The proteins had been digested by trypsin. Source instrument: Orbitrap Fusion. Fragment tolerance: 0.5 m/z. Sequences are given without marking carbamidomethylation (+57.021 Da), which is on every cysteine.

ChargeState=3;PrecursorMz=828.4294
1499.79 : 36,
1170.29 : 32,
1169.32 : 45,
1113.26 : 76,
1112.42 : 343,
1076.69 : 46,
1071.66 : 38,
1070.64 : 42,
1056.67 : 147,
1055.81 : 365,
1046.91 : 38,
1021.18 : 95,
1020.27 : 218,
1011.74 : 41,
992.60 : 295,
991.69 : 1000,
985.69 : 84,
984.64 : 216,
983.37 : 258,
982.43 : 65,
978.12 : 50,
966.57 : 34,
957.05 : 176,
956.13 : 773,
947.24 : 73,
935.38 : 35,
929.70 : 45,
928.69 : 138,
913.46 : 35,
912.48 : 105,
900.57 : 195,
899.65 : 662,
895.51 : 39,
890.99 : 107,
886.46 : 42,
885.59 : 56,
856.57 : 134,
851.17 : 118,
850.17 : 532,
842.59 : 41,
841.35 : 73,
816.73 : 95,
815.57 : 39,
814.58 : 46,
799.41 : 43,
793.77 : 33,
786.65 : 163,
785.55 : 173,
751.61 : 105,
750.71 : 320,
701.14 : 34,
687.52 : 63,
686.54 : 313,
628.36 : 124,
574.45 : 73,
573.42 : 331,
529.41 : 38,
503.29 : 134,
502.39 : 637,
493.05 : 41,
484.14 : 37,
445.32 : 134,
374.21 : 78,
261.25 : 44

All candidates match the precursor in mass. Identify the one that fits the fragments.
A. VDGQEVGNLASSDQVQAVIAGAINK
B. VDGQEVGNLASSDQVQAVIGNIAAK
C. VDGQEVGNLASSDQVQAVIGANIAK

Selected: A, VDGQEVGNLASSDQVQAVIAGAINK.

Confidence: 99%
Assigned peaks: 261.25 y2, 374.21 y3, 445.32 y4, 493.05 y10++, 502.39 y5, 503.29 y5 13C, 529.41 b5, 573.42 y6, 574.45 y6 13C, 628.36 b6, 686.54 y7, 687.52 y7 13C, 750.71 b15++, 785.55 y8, 799.41 b8, 814.58 b16++, 850.17 b17++, 856.57 y9, 895.51 b9-NH3, 899.65 b18++, 912.48 b9, 913.46 b9 13C, 928.69 y19++, 956.13 b19++, 978.12 y20++, 984.64 y10, 985.69 y10 13C, 991.69 b20++, 1020.27 b21++, 1055.81 b22++, 1070.64 b11, 1112.42 b23++, 1169.32 b24++, 1499.79 b15